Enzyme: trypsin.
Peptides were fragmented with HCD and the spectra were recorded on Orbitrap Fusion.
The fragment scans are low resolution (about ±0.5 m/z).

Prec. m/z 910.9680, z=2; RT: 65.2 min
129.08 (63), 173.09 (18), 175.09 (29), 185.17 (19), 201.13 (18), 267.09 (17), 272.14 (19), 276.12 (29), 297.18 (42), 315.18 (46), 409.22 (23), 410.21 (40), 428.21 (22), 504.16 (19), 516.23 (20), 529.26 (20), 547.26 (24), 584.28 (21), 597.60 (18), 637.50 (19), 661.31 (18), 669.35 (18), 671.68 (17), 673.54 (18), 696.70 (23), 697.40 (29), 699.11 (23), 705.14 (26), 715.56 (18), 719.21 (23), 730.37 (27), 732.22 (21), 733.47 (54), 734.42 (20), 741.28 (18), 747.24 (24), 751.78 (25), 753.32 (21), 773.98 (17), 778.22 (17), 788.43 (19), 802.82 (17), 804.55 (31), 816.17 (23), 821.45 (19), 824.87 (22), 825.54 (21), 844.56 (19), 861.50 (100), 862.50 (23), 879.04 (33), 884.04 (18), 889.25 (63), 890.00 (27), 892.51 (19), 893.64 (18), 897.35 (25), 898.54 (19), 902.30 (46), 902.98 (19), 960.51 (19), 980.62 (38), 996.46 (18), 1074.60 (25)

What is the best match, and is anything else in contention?
[Carbamyl]-EFKVEANVGAPQVAYR [0.85]

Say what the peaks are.
175.09 [y1], 409.22 [y3], 733.47 [y6], 804.55 [y7], 1074.60 [y10], 173.09 [b1], 547.26 [b4], 747.24 [b6], 529.26 [b4-H2O], 730.37 [b6-NH3], 844.56 [b7-NH3 or y8-NH3], 861.50 [y8 or b7], 960.51 [y9 or b8], 902.30 [precursor-H2O 2+], 734.42 [y6 13C]